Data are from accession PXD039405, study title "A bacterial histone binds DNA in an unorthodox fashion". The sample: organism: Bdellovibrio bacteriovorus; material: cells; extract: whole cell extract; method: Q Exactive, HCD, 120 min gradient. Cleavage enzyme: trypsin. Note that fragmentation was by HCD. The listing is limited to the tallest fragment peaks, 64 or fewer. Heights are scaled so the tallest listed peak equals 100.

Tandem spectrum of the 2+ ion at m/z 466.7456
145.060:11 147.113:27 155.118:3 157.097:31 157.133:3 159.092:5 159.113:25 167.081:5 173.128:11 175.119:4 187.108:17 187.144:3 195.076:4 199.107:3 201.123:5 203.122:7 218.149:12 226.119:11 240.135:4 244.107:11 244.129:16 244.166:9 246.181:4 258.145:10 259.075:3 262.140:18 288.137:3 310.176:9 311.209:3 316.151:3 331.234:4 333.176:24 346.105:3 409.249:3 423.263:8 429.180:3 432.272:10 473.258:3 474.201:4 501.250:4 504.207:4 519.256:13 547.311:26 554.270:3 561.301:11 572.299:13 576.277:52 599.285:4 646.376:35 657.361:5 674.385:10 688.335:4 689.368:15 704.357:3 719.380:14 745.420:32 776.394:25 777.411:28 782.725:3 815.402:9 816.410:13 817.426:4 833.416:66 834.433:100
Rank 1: VGSLGWAN(deam)K
Match probability: 99%
Monoisotopic mass: 931.4763 Da
Error: +0.3 ppm
Share of listed intensity explained: 39%
Backbone bonds with an ion: 8 of 8
Protein: Outer membrane porin C (ompC, Q8XE41)
Location: 264-272
Order not fixed by the main ion series: none
Peak labels:
145.060 11 unknown
147.113 27 y1
155.118 3 unknown
157.097 31 b2
157.133 3 unknown
159.092 5 imm W
159.113 25 unknown
167.081 5 unknown
173.128 11 unknown
175.119 4 unknown
187.108 17 unknown
187.144 3 unknown
195.076 4 unknown
199.107 3 unknown
201.123 5 unknown
203.122 7 unknown
218.149 12 unknown
226.119 11 b3-H2O
240.135 4 GSL-H2O internal
244.107 11 unknown
244.129 16 b3
244.166 9 unknown
246.181 4 unknown
258.145 10 GSL internal
259.075 3 unknown
262.140 18 y2
288.137 3 unknown
310.176 9 unknown
311.209 3 unknown
316.151 3 y3-NH3
331.234 4 unknown
333.176 24 y3
346.105 3 unknown
409.249 3 unknown
423.263 8 unknown
429.180 3 unknown
432.272 10 unknown
473.258 3 unknown
474.201 4 unknown
501.250 4 unknown
504.207 4 unknown
519.256 13 y4
547.311 26 unknown
554.270 3 unknown
561.301 11 unknown
572.299 13 unknown
576.277 52 y5
599.285 4 unknown
646.376 35 unknown
657.361 5 unknown
674.385 10 unknown
688.335 4 unknown
689.368 15 y6
704.357 3 unknown
719.380 14 unknown
745.420 32 unknown
776.394 25 y7
777.411 28 unknown
782.725 3 unknown
815.402 9 y8-H2O
816.410 13 unknown
817.426 4 unknown
833.416 66 y8
834.433 100 unknown